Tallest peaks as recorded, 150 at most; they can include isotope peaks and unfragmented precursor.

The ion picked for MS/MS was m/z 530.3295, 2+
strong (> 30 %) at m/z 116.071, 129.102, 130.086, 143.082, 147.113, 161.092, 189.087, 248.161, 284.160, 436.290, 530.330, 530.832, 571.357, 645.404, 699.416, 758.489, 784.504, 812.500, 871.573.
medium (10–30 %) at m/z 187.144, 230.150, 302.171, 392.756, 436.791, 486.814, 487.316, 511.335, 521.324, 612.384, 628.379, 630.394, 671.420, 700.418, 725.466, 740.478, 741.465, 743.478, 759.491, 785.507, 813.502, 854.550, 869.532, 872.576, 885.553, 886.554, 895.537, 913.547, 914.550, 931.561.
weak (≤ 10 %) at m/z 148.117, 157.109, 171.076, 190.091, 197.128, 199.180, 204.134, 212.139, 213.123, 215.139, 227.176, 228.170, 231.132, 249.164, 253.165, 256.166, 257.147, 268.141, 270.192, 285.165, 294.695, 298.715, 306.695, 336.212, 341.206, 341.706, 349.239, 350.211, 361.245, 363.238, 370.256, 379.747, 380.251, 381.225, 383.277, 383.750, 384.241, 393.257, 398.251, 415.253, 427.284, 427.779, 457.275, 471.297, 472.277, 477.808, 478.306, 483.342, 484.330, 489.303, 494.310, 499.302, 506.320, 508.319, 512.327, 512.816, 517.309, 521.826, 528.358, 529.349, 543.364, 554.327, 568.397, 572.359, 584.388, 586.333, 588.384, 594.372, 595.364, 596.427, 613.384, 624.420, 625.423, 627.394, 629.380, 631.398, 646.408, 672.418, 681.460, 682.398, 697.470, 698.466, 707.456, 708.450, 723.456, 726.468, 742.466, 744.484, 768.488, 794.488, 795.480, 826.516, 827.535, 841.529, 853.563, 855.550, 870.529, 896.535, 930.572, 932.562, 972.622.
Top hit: STILRQLTK
Confidence: 99%
Modifications: none
Calculated mass: 1058.6448 Da
Error: -0.3 ppm
Backbone bonds with an ion: 8 of 8
Observed mass: 1058.644 Da
Stretches of unproven order: none
Peak annotations:
* 129.102 = y1-H2O
* 130.086 = y1-NH3
* 147.113 = y1
* 148.117 = y1 13C
* 161.092 = a2
* 171.076 = b2-H2O
* 187.144 = TI-CO internal
* 189.087 = b2
* 190.091 = b2 13C
* 197.128 = TI-H2O internal
* 199.180 = IL-CO internal
* 215.139 = TI internal
* 227.176 = IL internal
* 230.150 = y2-H2O
* 231.132 = y2-NH3
* 248.161 = y2
* 249.164 = y2 13C
* 270.192 = LR internal
* 284.160 = b3-H2O
* 285.165 = RQ internal
* 302.171 = b3
* 341.206 = b6-H2O(2+)
* 341.706 = b6-H2O(2+) 13C
* 350.211 = b6(2+)
* 361.245 = y3
* 379.747 = y6(2+)
* 380.251 = y6(2+) 13C
* 383.277 = ILR internal
* 398.251 = LRQ internal
* 415.253 = b4
* 427.284 = y7-H2O(2+)
* 427.779 = y7-NH3(2+)
* 436.290 = y7(2+)
* 436.791 = y7(2+) 13C
* 457.275 = b8(2+)
* 471.297 = y4-H2O
* 472.277 = y4-NH3
* 477.808 = y8-H2O(2+)
* 478.306 = y8-H2O(2+) 13C
* 486.814 = y8(2+)
* 487.316 = y8(2+) 13C
* 489.303 = y4
* 499.302 = RQLT internal
* 511.335 = ILRQ internal
* 521.324 = precursor-H2O(2+)
* 521.826 = precursor-H2O(2+) 13C
* 530.330 = precursor(2+)
* 530.832 = precursor(2+) 13C
* 543.364 = a5
* 554.327 = b5-NH3
* 571.357 = b5
* 572.359 = b5 13C
* 627.394 = y5-H2O
* 628.379 = y5-NH3
* 629.380 = y5-NH3 13C
* 645.404 = y5
* 646.408 = y5 13C
* 671.420 = a6
* 672.418 = a6 13C
* 699.416 = b6
* 700.418 = b6 13C
* 740.478 = y6-H2O
* 741.465 = y6-NH3
* 742.466 = y6-NH3 13C
* 758.489 = y6
* 759.491 = y6 13C
* 784.504 = a7
* 785.507 = a7 13C
* 794.488 = b7-H2O
* 795.480 = b7-NH3
* 812.500 = b7
* 813.502 = b7 13C
* 853.563 = y7-H2O
* 854.550 = y7-NH3
* 855.550 = y7-NH3 13C
* 871.573 = y7
* 872.576 = y7 13C
* 885.553 = a8
* 886.554 = a8 13C
* 895.537 = b8-H2O
* 896.535 = b8-H2O 13C
* 913.547 = b8
* 914.550 = b8 13C
* 972.622 = y8

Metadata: Sample conditions: run type: standard. The fragmentation method was HCD. Sample: chemically synthesised peptides.